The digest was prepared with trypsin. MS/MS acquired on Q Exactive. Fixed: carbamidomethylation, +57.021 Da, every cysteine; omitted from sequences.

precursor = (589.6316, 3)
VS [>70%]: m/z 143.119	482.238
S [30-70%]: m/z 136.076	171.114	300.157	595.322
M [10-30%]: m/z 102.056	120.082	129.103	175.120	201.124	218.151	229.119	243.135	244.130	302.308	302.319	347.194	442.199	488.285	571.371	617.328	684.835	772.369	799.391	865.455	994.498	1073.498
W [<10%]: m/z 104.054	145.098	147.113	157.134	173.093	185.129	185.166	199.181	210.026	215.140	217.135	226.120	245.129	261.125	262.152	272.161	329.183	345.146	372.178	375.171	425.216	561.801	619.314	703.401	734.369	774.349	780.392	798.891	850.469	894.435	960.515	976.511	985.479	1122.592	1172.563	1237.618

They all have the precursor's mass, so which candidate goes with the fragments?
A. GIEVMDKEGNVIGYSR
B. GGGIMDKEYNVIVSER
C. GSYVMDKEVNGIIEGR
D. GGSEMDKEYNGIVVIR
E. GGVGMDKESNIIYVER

GIEVMDKEGNVIGYSR, option A. Match counts for b and y ions: 18 for A, 1 for B, 1 for C, 1 for D and 4 for E.

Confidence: 0.99
Assignments:
143.119	a2
482.238	y4
595.322	y5
136.076	imm Y
171.114	b2
300.157	b3
201.124	int EV-CO
994.498	y9
865.455	y8
684.835	y12^2
1073.498	b10
175.120	y1
243.135	int IE
244.130	int DK
102.056	imm E
229.119	int EV
799.391	y14^2 M+1
798.891	y14^2
262.152	y2
619.314	y11^2
425.216	y3
734.369	y13^2
1172.563	b11
561.801	y10^2
1237.618	y11
104.054	imm M
215.140	int IE-CO
1122.592	y10
272.161	a3
375.171	int MDK